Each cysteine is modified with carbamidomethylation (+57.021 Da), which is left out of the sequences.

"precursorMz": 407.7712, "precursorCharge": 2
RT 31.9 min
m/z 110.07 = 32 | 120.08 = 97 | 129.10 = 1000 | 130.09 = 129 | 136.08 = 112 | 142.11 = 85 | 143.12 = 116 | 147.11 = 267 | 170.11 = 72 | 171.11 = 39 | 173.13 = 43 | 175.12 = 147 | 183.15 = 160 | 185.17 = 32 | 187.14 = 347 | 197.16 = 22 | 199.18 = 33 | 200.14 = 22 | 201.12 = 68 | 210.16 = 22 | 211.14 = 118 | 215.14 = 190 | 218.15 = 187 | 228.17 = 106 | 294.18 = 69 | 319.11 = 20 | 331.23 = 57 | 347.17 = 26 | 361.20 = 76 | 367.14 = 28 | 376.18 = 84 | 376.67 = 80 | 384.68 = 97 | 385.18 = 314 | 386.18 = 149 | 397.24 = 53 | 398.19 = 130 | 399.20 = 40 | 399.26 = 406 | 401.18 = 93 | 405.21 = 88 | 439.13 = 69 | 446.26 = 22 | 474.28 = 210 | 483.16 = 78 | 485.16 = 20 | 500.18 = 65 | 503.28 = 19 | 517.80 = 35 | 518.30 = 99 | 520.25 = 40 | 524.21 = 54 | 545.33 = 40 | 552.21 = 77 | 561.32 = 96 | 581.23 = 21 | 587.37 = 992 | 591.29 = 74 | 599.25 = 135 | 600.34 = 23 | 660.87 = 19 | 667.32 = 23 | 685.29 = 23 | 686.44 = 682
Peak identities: y1 175.12; b2-H2O 210.16; b2-NH3 211.14; b2 228.17; y2 361.20; parent-NH3^2 399.26; y3 474.28; y4 587.37; y5 686.44
Assignment: KVIIWR
Certainty: high, 99%
Mods: none; Elemental formula: C40H67N11O7; Theoretical neutral mass: 813.5225 Da; Precursor error: +6.6 ppm; Explained intensity: 34%; Cleavages seen: 5 of 5; Source protein: Protein SEC13 homolog (SEC13, P55735); Protein's organism: Homo sapiens; Precursor neutral mass: 813.528 Da; Order not shown by the fragments: none

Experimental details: Material from Homo sapiens was analysed. Digested with trypsin. Note that fragmentation was by HCD.